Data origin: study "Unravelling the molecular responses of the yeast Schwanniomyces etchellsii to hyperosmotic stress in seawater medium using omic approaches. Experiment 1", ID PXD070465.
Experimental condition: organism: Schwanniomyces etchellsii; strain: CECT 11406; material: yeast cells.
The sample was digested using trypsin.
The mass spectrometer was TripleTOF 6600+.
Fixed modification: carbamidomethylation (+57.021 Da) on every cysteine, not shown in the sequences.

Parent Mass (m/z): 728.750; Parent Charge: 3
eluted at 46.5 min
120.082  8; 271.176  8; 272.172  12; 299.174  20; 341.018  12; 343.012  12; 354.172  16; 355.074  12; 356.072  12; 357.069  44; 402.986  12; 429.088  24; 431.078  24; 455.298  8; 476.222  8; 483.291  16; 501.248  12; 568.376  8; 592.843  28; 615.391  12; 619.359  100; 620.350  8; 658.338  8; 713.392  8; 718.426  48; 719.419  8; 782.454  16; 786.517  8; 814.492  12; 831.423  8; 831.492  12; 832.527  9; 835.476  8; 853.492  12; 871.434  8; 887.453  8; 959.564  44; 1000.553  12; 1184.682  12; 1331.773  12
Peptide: AGGLLALWAFPQQIVPLSFR (very likely)
Calculated monoisotopic mass: 2183.2255 Da
Cleavages seen: 8 of 19
Neutral mass: 2183.228 Da
Ions assigned: 120.082 imm F, 271.176 a4, 299.174 b4, 455.298 a6, 483.291 b6, 501.248 internal FPQQ, 592.843 y10 2+, 619.359 y5, 718.426 y6, 782.454 b8, 814.492 y7-NH3, 835.476 b9-H2O, 853.492 b9, 959.564 y8, 1000.553 b10, 1184.682 y10